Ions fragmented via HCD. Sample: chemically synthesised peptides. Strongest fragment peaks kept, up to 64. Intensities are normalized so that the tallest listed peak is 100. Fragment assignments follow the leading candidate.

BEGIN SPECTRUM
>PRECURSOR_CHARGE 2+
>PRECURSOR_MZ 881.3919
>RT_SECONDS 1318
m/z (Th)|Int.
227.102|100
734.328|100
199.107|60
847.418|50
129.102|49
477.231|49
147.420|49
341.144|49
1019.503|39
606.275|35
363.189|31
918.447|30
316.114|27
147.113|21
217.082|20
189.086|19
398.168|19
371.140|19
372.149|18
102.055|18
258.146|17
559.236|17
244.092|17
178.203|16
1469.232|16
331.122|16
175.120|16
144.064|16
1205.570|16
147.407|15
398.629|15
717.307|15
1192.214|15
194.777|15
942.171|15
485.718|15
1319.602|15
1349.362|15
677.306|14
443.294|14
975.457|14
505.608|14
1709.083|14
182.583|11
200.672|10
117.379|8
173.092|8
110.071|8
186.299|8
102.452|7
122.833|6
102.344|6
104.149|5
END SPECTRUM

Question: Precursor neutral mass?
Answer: With 1.00728 as the proton mass, (m/z − 1.00728) × 2 = 1760.769 Da.

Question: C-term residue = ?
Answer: Lysine [K].

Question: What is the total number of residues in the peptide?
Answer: 17 residues in total.

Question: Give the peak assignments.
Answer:
mz,ion
147.113,y1
363.189,y3
477.231,y4
606.275,y5
677.306,y6
734.328,y7
847.418,y8
918.447,y9
1019.503,y10
1205.570,y12
1319.602,y13
217.082,b2
129.102,y1-H2O
258.146,y2-H2O
717.307,y7-NH3
189.086,a2
341.144,int. PEN
372.149,int. GAEN
398.168,int. PENG
102.055,immonium E

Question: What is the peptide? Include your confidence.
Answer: DTPENGETAIGAENSEK [0.99]

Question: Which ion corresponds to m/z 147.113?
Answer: Ion: y1. m/z: 147.113. Corresponds to the last residue (K), charge 1+.